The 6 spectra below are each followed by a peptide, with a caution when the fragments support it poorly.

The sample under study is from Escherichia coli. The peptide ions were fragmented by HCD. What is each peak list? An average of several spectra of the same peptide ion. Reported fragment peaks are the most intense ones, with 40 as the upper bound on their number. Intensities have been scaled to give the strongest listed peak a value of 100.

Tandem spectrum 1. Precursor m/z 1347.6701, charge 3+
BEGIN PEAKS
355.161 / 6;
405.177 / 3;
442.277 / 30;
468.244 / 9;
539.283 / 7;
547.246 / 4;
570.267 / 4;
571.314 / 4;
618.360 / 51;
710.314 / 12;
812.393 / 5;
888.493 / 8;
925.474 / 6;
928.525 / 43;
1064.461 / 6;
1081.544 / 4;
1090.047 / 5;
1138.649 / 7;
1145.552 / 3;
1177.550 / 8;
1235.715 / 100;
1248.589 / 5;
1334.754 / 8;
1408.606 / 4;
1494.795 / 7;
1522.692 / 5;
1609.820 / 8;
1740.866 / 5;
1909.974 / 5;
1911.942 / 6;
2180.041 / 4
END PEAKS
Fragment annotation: y4 442.277, y8 928.525, y10 +PL 1138.649, y11 +P 1235.715, y11(2+) 618.360, y12 +V 1334.754, y13 +C[Carbamidomethyl] 1494.795, y14 +N[Deamidated] 1609.820, y15 +M 1740.866, y17 +GN 1911.942, y20(2+) +PVA 1090.047, b5 547.246, b6 +Y 710.314, b9 +PQE 1064.461, b10 +I 1177.550, b11 +A 1248.589, b12 +C[Carbamidomethyl] 1408.606, y20-NH3(2+) 1081.544, y21-H2O(2+) 1145.552, internal-PQE 355.161, internal-FEQ 405.177, internal-PQEI 468.244, internal-PQEIA 539.283, internal-PVAGNM 570.267
Best match: AAFEQYPQEIAC[Carbamidomethyl]IIVEPVAGNMN[Deamidated]C[Carbamidomethyl]VPPLPEFLPGLR, probable
PTMs: carbamidomethylation on C12, deamidation on N23 and carbamidomethylation on C24; From protein: Glutamate-1-semialdehyde 2,1-aminomutase (hemL, P23893)

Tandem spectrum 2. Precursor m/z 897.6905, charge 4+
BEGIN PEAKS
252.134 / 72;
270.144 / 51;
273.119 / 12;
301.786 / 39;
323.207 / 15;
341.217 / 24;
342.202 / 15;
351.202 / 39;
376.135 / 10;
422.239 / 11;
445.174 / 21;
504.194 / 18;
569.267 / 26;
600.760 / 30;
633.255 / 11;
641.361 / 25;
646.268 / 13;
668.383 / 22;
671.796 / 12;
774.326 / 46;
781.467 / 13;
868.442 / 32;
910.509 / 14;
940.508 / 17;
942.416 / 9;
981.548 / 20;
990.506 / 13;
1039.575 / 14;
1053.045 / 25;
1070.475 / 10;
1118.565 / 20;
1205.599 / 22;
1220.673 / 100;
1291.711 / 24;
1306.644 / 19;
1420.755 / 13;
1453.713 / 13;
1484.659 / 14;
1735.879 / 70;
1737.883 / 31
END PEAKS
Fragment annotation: y6 668.383, y7 +I 781.467, y8 +E 910.509, y9 +A 981.548, y12 +PAA 1220.673, y13 +A 1291.711, y14 +E 1420.755, y17 +PSM 1735.879, y17(2+) 868.442, b6 646.268, b7 +Q 774.326, b9 +PA 942.416, b10 +Q 1070.475, b15 1484.659, internal-PAT-H2O 252.134, internal-PAT 270.144, internal-SNA 273.119, internal-PMM[Oxidation] 376.135, internal-PSME 445.174, internal-PMM[Oxidation]Q 504.194, internal-PAQSNA 569.267
Best match: AAPMM[Oxidation]QQPAQSNAAAPATVPSMEAPAAAEISGHIVR, uncertain; AAPM[Oxidation]MQQPAQSNAAAPATVPSMEAPAAAEISGHIVR, uncertain
Positional isomers that this scan does not fully resolve.
From protein: Biotin carboxyl carrier protein of acetyl-CoA carboxylase (accB, P0ABD8)

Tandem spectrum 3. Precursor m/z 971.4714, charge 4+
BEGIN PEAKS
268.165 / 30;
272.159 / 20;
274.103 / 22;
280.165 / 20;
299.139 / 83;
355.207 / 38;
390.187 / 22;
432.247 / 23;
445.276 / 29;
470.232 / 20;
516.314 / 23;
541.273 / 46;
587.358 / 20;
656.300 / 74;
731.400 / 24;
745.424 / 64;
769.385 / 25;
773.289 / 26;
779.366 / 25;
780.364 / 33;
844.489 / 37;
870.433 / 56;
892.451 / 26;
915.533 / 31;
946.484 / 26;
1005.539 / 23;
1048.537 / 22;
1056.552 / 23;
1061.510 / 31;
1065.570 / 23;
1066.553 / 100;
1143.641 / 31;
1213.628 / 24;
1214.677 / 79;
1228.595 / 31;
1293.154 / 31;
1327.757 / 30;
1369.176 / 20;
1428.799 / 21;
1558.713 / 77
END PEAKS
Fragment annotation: y3 +HAK 355.207, y4 +D 470.232, y5 +A 541.273, y6 +N[Deamidated] 656.300, y7 +I 769.385, y8 +T 870.433, y10 +PV 1066.553, y25(2+) 1369.176, y10-H2O 1048.537, a3 272.159, internal-GDT 274.103
Best match: ADLASQC[Carbamidomethyl]MLGVPSYDRPLVQGDTNDLPVTIN[Deamidated]ADHAK, uncertain

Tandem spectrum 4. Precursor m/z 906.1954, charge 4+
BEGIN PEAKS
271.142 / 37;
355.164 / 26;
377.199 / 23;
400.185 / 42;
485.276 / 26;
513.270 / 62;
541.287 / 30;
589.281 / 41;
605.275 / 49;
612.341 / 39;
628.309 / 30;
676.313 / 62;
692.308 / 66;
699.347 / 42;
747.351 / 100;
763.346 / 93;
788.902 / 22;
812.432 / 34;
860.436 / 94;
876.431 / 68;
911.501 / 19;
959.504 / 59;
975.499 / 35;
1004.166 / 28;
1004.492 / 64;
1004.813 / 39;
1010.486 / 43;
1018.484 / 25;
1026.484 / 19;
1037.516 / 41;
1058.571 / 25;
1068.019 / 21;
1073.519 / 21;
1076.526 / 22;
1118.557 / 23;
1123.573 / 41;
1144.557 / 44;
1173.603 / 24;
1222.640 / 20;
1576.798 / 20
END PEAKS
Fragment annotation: y3 +AMR 377.199, y5 +PD 589.281, y6 +S 676.313, y7 +A 747.351, y8 +I 860.436, y9 +V 959.504, y10 +V 1058.571, y11 +D 1173.603, b4 271.142, b5 +E 400.185, b6 +L 513.270, b7 +V 612.341, a6 485.276
Best match: AAGAELVGMEDLAEQIKKGEM[Oxidation]NFDVVIASPDAMR, uncertain; AAGAELVGM[Oxidation]EDLAEQIKKGEMNFDVVIASPDAMR, uncertain
Positional isomers that this scan does not fully resolve.

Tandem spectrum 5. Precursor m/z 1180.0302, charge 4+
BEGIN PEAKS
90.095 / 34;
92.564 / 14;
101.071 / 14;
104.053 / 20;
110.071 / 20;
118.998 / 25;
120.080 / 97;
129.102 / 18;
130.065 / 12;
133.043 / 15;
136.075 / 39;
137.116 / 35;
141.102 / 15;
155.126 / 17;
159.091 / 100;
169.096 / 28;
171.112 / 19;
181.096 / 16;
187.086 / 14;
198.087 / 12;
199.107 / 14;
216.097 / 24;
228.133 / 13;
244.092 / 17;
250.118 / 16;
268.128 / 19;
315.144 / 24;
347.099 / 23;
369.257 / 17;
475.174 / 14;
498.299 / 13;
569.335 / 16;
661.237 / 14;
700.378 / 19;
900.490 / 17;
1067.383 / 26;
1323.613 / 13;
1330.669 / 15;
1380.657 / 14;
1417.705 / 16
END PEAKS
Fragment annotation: y24(2+) 1323.613, b3 +AGW 315.144, b4 +C[Carbamidomethyl] 475.174, b6 +AD 661.237, b9 +YNE 1067.383, y1-H2O 129.102, a2 101.071, internal-PA-CO 141.102, internal-PA 169.096, internal-PT-CO 171.112, internal-PT-H2O 181.096, internal-NT-H2O 198.087, internal-PT 199.107, internal-NT 216.097, internal-LN 228.133, internal-NE 244.092, internal-C[Carbamidomethyl]AD 347.099, imm M 104.053, imm H 110.071, imm F 120.080, imm C(cam) 133.043, imm Y 136.075, imm W 159.091
Best match: AGWC[Carbamidomethyl]ADYNEPTSFLNTMLSNSSMNTAHYKSPAFDSIM[Oxidation]AETLK, outside chance; AGWC[Carbamidomethyl]ADYNEPTSFLNTMLSNSSM[Oxidation]NTAHYKSPAFDSIMAETLK, outside chance; AGWC[Carbamidomethyl]ADYNEPTSFLNTM[Oxidation]LSNSSMNTAHYKSPAFDSIMAETLK, outside chance
Positional isomers that this scan does not fully resolve.

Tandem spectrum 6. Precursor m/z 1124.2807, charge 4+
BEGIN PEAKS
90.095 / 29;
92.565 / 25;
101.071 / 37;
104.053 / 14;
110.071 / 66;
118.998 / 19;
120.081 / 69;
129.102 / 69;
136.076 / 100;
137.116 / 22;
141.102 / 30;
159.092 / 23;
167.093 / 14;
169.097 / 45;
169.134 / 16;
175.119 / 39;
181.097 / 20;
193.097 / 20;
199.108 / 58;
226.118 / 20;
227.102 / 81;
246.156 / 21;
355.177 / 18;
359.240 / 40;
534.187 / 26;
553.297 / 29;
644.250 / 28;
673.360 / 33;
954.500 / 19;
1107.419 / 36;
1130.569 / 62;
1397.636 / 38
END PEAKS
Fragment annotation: y1 +R 175.119, y2 +A 246.156, y3 +I 359.240, y6 +AQD 673.360, y10 1130.569, y24(2+) 1397.636, b5 534.187, b3-CH4SO 226.118, internal-PELNV 553.297, imm Q 101.071, imm M 104.053, imm H 110.071, imm Y 136.076
Best match: AAM[Oxidation]EDVLKVQDQN[Deamidated]QIPELNVYQCGTYQMHSLQEAQDIAR, uncertain; AAM[Oxidation]EDVLKVQDQNQIPELN[Deamidated]VYQCGTYQMHSLQEAQDIAR, outside chance
Positional isomers that this scan does not fully resolve.